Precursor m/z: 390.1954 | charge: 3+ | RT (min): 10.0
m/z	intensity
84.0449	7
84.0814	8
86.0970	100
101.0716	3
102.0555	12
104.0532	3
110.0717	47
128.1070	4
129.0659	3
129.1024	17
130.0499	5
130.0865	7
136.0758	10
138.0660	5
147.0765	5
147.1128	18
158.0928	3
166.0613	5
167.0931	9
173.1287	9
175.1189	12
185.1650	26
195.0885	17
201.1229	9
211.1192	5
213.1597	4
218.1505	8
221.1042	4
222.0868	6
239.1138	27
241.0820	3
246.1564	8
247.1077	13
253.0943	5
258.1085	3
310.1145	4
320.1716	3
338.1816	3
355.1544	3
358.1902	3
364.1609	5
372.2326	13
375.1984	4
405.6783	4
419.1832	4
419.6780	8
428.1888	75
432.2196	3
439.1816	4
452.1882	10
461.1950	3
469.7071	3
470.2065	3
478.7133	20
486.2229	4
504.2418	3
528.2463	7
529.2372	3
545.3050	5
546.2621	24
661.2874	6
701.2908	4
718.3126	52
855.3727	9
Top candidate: LVTHGDNREQ [99%]
Modified residues: none
Formula: C47H77N17O18
Calculated monoisotopic mass: 1167.5632 Da
Precursor mass error: +1.0 ppm
Explained intensity: 73%
Cleavages seen: 8 of 9
Protein's organism: Caenorhabditis elegans
Specificity: one end was not made by the enzyme
Order taken from the database: R8-E9
Labelled peaks:
86.0970	immonium L/I
428.1888	y7++
718.3126	y6
110.0717	immonium H
239.1138	internal TH
185.1650	a2
546.2621	y4
478.7133	y8++
195.0885	internal HG
102.0555	immonium E
173.1287	internal VT-CO
855.3727	y7
167.0931	internal HG-CO
201.1229	internal VT
419.6780	y7-NH3++
84.0449	immonium E-H2O
528.2463	y9++
661.2874	y5
147.0765	y1
211.1192	internal TH-CO
130.0499	y1-NH3
701.2908	y6-NH3
310.1145	internal HGD
221.1042	internal TH-H2O
213.1597	b2
419.1832	y7-H2O++
529.2372	y4-NH3
320.1716	internal VTH-H2O
338.1816	internal VTH
432.2196	y3
470.2065	y8-H2O++ isotope
258.1085	y2-H2O
129.0659	y1-H2O
469.7071	y8-H2O++
101.0716	immonium Q

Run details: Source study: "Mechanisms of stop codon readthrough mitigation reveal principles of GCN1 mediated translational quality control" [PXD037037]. The study covers Caenorhabditis elegans and Homo sapiens. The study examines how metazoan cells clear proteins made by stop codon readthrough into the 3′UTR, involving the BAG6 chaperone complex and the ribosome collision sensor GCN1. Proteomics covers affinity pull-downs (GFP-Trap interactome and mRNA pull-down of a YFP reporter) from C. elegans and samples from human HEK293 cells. Protease used: trypsin. The measurements used Q Exactive HF as the mass spectrometer and HCD for fragmentation.